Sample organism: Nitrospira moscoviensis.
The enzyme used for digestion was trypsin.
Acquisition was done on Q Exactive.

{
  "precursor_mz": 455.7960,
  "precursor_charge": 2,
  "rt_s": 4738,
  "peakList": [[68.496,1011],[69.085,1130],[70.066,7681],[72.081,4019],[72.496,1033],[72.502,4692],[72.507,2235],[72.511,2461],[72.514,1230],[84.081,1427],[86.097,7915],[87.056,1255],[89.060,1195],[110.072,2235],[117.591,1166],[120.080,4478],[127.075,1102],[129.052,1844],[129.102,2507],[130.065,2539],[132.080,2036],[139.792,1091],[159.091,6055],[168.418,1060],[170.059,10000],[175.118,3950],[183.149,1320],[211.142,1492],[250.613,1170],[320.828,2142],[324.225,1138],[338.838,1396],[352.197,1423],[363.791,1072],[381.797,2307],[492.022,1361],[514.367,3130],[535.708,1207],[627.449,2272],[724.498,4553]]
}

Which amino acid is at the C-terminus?
R (arginine).

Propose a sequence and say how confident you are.
- WPLLILR: 0.98

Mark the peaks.
y1 175.12; y4 514.37; y5 627.45; y6 724.50; immonium P 70.07; immonium L/I 86.10; immonium W 159.09

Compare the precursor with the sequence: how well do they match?
Theoretical m/z = 455.7973, thus error = -2.8 ppm.

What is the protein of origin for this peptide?
D-xylulose 5-phosphate/D-fructose 6-phosphate phosphoketolase (xfp, A0A0K2GDM8), residues 286 to 292.